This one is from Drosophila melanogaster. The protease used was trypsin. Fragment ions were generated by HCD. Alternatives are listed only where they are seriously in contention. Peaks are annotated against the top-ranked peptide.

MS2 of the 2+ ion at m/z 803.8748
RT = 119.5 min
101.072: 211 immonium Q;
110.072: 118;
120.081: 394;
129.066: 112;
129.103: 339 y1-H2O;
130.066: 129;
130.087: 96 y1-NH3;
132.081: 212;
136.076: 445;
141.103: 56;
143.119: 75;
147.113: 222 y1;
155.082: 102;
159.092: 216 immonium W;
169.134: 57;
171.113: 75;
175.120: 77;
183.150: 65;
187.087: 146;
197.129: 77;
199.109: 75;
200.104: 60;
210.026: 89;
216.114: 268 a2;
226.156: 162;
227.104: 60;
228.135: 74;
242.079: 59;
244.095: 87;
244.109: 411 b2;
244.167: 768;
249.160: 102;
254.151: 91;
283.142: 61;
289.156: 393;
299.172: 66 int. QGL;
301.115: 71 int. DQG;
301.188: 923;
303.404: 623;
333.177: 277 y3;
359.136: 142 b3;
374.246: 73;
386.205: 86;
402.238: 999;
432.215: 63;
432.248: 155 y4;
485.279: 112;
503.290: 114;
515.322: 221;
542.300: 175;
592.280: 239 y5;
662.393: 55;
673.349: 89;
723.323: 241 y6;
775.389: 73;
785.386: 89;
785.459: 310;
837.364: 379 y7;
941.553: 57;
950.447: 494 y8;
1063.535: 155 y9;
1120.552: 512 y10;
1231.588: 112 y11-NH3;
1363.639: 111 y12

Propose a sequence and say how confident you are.
GWDQGLLNMC[+57.0215]VGEK
Probability correct: 99%
Not ruled out: none found

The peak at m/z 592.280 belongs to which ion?
m/z 592.280, ion y5, the last 5 residues (CVGEK), charge 1+.

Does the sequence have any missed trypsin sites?
Zero missed sites.